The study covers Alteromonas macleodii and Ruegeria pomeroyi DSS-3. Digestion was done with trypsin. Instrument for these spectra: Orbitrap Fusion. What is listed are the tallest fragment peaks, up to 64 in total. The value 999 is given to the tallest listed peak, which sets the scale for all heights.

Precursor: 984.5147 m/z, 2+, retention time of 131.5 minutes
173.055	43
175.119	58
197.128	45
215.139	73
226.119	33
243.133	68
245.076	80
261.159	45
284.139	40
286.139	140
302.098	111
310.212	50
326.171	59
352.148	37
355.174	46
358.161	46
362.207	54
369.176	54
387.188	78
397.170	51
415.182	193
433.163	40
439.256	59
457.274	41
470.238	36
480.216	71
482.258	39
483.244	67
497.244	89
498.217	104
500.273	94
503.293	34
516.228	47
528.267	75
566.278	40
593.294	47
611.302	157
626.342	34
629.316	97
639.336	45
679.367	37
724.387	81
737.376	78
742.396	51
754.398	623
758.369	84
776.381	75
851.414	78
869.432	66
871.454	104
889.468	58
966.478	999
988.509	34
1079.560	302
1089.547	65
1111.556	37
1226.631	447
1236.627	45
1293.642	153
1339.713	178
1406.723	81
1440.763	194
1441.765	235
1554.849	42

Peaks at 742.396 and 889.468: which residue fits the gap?
The residue matching the gap of 147.072 is phenylalanine (F), residue mass 147.068.

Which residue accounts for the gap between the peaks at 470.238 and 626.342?
That is a gap of 156.104, so it matches arginine (R) (residue mass 156.101).

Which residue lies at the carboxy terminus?
That is proline (P).

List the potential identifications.
LGDELTLFIPDQRPWAP
Reliability: very high, 99%

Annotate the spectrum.
| m/z | ion |
|---|---|
| 470.238 | y_4 |
| 626.342 | y_5 |
| 754.398 | y_6 |
| 869.432 | y_7 |
| 966.478 | y_8 |
| 1079.560 | y_9 |
| 1226.631 | y_10 |
| 1339.713 | y_11 |
| 1440.763 | y_12 |
| 286.139 | b_3 |
| 415.182 | b_4 |
| 528.267 | b_5 |
| 629.316 | b_6 |
| 742.396 | b_7 |
| 889.468 | b_8 |
| 355.174 | y_3-H2O |
| 737.376 | y_6-NH3 |
| 851.414 | y_7-H2O |
| 397.170 | b_4-H2O |
| 611.302 | b_6-H2O |
| 724.387 | b_7-H2O |
| 871.454 | b_8-H2O |
| 387.188 | a_4 |
| 500.273 | a_5 |
| 173.055 | int(GD) |
| 197.128 | int(LT-H2O) |
| 215.139 | int(LT) |
| 243.133 | int(EL) |
| 245.076 | int(DE) |
| 261.159 | int(LF) |
| 284.139 | int(PW) |
| 302.098 | int(GDE) |
| 326.171 | int(IPD) |
| 358.161 | int(DEL) |
| 362.207 | int(TLF) |
| 497.244 | int(PDQR) |
| 1441.765 | y_12 isotope |

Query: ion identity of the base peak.
m/z 966.478 = y_8; the last 8 residues (PDQRPWAP), charge 1+.

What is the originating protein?
MOSC domain protein (SPO3104, Q5LNU9, Ruegeria pomeroyi), residues 176 to 192.

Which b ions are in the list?
b3, b4, b5, b6, b7 and b8.

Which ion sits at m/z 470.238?
Peak m/z 470.238 -> y_4: the last 4 residues (PWAP), charge 1+.